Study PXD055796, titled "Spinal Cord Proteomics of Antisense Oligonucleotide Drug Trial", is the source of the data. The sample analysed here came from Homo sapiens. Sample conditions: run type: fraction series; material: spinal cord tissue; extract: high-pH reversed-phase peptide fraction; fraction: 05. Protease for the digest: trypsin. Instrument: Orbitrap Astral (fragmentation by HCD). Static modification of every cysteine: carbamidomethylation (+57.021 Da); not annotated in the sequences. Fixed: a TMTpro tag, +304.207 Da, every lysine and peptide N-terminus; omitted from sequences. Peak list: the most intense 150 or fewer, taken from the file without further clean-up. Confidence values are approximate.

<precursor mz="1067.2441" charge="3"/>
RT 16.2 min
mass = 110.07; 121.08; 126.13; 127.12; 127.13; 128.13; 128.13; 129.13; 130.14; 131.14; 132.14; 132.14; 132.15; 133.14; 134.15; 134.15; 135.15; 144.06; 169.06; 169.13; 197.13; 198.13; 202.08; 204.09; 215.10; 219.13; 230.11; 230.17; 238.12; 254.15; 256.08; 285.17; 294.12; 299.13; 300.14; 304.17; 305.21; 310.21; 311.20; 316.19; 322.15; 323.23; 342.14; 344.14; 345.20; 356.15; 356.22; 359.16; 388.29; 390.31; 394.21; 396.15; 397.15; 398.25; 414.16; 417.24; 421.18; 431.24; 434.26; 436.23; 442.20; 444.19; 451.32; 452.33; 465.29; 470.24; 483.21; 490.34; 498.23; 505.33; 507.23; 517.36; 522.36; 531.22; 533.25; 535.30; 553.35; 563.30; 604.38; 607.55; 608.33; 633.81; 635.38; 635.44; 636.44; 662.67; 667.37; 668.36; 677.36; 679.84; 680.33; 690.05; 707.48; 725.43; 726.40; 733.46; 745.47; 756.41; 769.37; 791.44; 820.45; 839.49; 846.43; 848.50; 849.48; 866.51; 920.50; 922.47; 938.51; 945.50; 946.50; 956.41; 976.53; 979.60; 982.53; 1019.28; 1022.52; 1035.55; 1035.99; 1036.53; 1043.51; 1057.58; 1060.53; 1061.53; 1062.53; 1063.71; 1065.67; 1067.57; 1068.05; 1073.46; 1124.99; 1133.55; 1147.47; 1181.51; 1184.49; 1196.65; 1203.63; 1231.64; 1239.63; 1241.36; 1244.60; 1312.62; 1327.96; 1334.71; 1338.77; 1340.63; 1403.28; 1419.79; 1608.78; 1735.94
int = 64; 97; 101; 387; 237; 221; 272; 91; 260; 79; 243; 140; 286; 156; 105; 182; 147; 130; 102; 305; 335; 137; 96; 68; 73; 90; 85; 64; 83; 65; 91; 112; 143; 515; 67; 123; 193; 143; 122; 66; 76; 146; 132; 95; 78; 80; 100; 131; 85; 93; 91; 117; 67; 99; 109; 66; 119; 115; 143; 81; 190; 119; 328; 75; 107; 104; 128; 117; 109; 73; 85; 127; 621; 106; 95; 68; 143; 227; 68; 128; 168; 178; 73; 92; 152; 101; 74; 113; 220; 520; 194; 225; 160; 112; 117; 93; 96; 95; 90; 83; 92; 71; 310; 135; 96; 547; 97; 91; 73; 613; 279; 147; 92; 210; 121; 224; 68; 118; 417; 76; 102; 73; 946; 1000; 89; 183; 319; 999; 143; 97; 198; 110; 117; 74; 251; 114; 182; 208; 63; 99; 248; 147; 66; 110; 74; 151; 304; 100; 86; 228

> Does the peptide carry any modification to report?
Modifications to report: none.

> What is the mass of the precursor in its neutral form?
The expression (m/z − 1.00728) × 3 evaluates to 3198.710 Da.

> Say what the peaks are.
y1 +K at 451.32; y2 +A at 522.36; y3 +L at 635.44; y5 +CA at 866.51; y6 +L at 979.60; y10 at 1419.79; b1 +E at 434.26; b2 +E at 563.30; b4 +PW at 846.43; b5 +V at 945.50; b6 +D at 1060.53; y2-NH3 at 505.33; y5-NH3 at 849.48; b9-H2O at 1340.63; a2 at 535.30; internal PNS at 299.13; internal PVL at 310.21; internal LLE at 356.22; internal DPNS at 414.16; internal PVLC at 470.24; internal PWVD at 498.23; internal PVLLED at 667.37; tag ion at 305.21; reporter ion at 126.13; reporter ion at 127.12; reporter ion at 127.13; reporter ion at 128.13; reporter ion at 128.13; reporter ion at 129.13; reporter ion at 130.14; reporter ion at 131.14; reporter ion at 132.14; reporter ion at 132.14; reporter ion at 132.15; reporter ion at 133.14; reporter ion at 134.15; reporter ion at 134.15; reporter ion at 135.15; internal PNS isotope at 300.14; y1 isotope at 452.33; b5 isotope at 946.50

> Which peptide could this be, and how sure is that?
EEPWVDPNSPVLLEDPVLCALAK - 99%

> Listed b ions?
b1, b2, b4, b5 and b6.

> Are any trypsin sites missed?
Zero.

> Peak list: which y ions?
y1, y2, y3, y5, y6 and y10.